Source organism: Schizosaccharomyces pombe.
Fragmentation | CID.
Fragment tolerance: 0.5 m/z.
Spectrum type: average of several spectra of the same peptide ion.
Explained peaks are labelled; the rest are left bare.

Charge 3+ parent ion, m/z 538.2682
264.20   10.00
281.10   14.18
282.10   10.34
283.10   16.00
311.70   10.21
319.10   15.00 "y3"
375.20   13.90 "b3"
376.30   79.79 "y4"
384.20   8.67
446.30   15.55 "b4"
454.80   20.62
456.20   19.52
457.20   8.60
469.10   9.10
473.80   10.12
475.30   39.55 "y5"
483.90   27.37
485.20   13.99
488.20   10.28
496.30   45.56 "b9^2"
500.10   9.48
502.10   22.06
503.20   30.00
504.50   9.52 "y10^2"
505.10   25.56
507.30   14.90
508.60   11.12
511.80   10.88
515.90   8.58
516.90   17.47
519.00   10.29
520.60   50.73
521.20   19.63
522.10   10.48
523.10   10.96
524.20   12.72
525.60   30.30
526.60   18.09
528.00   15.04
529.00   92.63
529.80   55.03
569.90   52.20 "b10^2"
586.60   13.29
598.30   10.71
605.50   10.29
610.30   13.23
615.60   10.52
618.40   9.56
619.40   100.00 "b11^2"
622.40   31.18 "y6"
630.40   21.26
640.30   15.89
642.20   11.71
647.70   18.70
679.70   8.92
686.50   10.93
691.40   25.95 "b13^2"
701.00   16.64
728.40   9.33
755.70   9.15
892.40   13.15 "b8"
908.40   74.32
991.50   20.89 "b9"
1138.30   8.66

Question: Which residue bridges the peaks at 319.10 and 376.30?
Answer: The residue mass of glycine (G) is 57.02, which matches the gap of 57.20.

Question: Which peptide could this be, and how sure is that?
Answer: VFQAC(+57.02)GTQVFVGSGR
Estimated confidence: 99%

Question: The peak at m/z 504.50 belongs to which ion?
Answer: The peak at m/z 504.50 is the ion y10^2, which here means the last 10 residues (GTQVFVGSGR), charge 2+.

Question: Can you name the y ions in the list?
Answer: y3, y4, y5, y6 and y10.

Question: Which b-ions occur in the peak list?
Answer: b3, b4, b8, b9, b10, b11 and b13.

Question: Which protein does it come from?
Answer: Uba3-binding protein but2 (but2, P87167), residues 169 to 183.